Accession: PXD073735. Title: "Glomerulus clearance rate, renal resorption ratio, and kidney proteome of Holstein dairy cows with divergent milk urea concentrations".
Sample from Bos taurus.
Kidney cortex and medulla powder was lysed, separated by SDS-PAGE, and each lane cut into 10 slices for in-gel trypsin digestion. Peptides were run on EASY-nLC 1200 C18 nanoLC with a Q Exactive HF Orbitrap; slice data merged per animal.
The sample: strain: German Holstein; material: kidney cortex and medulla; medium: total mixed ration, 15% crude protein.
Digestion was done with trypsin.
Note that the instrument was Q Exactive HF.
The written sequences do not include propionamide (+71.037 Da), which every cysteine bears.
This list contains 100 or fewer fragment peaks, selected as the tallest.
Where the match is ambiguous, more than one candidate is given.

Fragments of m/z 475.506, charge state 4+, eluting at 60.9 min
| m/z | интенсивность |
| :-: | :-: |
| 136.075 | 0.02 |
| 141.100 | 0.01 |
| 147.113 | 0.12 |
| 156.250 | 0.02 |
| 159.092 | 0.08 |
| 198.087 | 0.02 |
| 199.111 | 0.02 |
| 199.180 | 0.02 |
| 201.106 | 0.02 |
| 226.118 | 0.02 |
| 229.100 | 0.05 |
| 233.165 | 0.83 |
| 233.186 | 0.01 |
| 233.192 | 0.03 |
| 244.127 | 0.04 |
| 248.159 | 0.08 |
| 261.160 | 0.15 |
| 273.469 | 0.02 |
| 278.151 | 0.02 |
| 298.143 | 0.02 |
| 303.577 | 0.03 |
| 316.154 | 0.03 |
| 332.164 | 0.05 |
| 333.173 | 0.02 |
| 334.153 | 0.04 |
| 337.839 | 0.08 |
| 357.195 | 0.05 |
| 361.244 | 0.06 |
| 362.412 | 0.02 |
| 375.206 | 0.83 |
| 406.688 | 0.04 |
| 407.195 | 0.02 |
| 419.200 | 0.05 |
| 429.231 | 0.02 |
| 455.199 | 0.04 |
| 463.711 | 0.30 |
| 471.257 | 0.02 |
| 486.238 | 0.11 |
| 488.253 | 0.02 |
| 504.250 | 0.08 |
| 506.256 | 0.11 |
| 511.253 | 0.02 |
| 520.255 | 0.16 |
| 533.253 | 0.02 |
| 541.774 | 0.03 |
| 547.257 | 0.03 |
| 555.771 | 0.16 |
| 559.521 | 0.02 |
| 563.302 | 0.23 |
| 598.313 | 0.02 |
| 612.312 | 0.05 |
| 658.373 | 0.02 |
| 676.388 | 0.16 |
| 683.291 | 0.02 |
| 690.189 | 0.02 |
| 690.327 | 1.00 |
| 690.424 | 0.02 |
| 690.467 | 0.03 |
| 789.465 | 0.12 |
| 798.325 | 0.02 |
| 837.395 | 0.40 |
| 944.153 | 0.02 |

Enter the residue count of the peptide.
18 residues in total.

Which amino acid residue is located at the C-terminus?
K = lysine.

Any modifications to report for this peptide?
Yes. Reportable: deamidation on N2 and oxidation on M8.

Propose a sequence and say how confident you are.
KN[Deamidated]GGLGHM[Oxidation]NIALLSDLTK (confidence 95%)

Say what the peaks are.
463.711 (b9²⁺), 563.302 (y5), 520.255 (b10²⁺), 555.771 (b11²⁺), 676.388 (y6), 789.465 (y7), 147.113 (y1), 248.159 (y2), 361.244 (y3), 612.312 (b12²⁺), 244.127 (b2), 455.199 (b9-NH3²⁺), 406.688 (b8²⁺), 547.257 (b11-NH3²⁺), 429.231 (internal-LLSD), 226.118 (b2-H2O), 333.173 (b7²⁺), 471.257 (b5), 511.253 (b6-NH3), 658.373 (y6-H2O)

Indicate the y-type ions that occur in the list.
y1, y2, y3, y5, y6 and y7.

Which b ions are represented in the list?
b2, b5, b7, b8, b9, b10, b11 and b12.

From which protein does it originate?
Thioredoxin-dependent peroxide reductase, mitochondrial (PRDX3, P35705), residues 150 to 167.